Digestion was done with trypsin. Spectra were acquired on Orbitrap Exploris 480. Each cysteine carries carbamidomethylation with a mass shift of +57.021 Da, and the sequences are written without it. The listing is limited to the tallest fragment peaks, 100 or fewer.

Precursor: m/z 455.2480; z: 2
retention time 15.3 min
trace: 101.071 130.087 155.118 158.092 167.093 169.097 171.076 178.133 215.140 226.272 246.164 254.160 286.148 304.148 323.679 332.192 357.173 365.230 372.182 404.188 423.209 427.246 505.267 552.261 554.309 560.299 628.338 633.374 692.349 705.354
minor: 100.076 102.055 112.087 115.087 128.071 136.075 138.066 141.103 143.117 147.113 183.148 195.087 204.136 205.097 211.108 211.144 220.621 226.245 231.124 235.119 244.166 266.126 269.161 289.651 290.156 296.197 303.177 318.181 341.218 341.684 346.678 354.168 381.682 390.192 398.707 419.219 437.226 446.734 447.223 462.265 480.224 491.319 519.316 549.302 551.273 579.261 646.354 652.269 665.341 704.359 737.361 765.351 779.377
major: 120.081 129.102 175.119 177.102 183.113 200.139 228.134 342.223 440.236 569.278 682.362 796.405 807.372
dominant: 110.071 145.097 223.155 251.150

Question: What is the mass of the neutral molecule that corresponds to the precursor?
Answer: A neutral mass of 908.481 Da follows from (m/z − 1.00728) × 2.

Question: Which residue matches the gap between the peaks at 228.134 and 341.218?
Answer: For a gap of 113.084, the match is leucine or isoleucine (L/I), with residue mass 113.084.

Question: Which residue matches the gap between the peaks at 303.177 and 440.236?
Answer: The separation is 137.059, consistent with histidine (H) at residue mass 137.059.

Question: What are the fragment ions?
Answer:
101.071,immonium Q
102.055,immonium E
110.071,immonium H
112.087,immonium R-17
158.092,y1-17
175.119,y1
200.139,a2
211.108,b2-17
228.134,b2
286.148,y2-17
303.177,y2
341.218,b3
341.684,y5^2
390.192,y6-17^2
398.707,y6^2
423.209,y3-17
440.236,y3
446.734,p-17^2
551.273,y4-18
569.278,y4
665.341,y5-17
682.362,y5
779.377,y6-17
796.405,y6

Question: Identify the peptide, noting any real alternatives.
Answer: LNLEHQR
Estimated probability: 99%
Other candidates: -

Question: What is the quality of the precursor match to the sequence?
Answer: The calculated value is m/z 455.2487, and the resulting error is -1.5 ppm.

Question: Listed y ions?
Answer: y1, y2, y3, y4, y5 and y6.

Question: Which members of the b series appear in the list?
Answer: b2 and b3.

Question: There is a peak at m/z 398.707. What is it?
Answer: The ion at m/z 398.707 is y6^2, corresponding to the last 6 residues (NLEHQR), charge 2+.